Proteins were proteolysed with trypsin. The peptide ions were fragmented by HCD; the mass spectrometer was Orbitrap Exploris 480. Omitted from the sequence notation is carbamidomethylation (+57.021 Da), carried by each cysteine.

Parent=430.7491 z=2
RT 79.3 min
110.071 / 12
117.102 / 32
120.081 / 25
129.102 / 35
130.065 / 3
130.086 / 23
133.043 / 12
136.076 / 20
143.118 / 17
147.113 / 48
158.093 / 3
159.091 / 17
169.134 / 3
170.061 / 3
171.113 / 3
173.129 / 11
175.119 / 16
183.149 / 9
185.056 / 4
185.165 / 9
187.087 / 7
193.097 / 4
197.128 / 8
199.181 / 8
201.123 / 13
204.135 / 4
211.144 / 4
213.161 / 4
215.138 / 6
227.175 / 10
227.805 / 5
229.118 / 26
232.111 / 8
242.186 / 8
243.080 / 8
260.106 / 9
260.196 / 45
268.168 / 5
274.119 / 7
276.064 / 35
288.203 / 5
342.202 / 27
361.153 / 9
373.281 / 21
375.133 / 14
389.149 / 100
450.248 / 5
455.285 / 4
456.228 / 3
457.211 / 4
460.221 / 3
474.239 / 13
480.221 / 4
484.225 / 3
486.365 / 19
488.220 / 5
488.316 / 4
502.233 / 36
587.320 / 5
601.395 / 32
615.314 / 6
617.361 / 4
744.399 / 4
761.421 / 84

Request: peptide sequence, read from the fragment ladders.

The precursor ion (m/z 430.7491, charge 2+) has a neutral mass of 859.484 Da.

y series, read from the C-terminus, beginning at water plus a proton (19.018):
y1 147.113: +128.095 = K
y2 260.196: +113.083 = L/I
y3 373.281: +113.085 = L/I
y4 486.365: +113.084 = L/I
y5 601.395: +115.030 = D
y6 761.421: +160.026 = C(+57.02)
From the last y ion to the whole peptide (MH+): 99.07 = V

Beginning at a proton (1.007), read the b ions from the N-terminus:
b2 260.106: +259.099 = a gap that may be C(+57.02) + V, or M + Q (this step gives no order)
b3 375.133: +115.027 = D
b4 488.220: +113.087 = L/I
Last b ion to whole peptide (MH+, less water): 354.26 = a gap of unknown composition

The peptide VCDLLLK is the match, with a theoretical mass of 859.484 Da. These steps cannot tell L from I.

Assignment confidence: 99%
Fragment assignments:
y(1)-H2O	129.102
y(1)-NH3	130.086
C(cam) immonium	133.043
y(1)	147.113
a(2)	232.111
y(2)-H2O	242.186
b(2)	260.106
y(2)	260.196
int DLL	342.202
y(3)	373.281
b(3)	375.133
int CDL	389.149
int DLLL	455.285
a(4)	460.221
y(4)	486.365
b(4)	488.220
int CDLL	502.233
y(5)	601.395
y(6)-NH3	744.399
y(6)	761.421